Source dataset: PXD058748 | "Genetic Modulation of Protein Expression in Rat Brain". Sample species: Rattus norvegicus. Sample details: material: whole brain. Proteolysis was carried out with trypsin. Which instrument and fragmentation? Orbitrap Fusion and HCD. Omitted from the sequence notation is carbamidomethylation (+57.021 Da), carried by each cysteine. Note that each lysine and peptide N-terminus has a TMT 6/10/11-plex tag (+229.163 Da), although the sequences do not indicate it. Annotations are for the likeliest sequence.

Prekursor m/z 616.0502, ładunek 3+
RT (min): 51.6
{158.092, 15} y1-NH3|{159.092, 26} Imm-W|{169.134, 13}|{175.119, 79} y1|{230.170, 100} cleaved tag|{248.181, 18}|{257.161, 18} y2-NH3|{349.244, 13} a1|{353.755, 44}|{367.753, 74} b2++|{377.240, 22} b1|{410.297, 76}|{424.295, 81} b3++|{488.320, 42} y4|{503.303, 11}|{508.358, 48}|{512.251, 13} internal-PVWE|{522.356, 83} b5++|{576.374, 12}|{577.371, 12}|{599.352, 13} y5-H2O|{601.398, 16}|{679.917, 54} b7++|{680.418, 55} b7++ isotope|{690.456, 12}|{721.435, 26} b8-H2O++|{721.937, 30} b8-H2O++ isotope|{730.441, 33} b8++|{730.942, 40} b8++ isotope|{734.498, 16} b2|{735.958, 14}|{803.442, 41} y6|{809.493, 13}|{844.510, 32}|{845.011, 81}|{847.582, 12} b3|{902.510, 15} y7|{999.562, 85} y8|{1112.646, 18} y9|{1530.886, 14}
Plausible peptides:
1. FKLPVWETIVR (prob. 0.99)
Mods: only the fixed ones | Formula: C84[13C]8H146N18[15N]2O19 | Precursor error: +0.3 ppm | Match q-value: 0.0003 | Precursor neutral mass: 1845.129 Da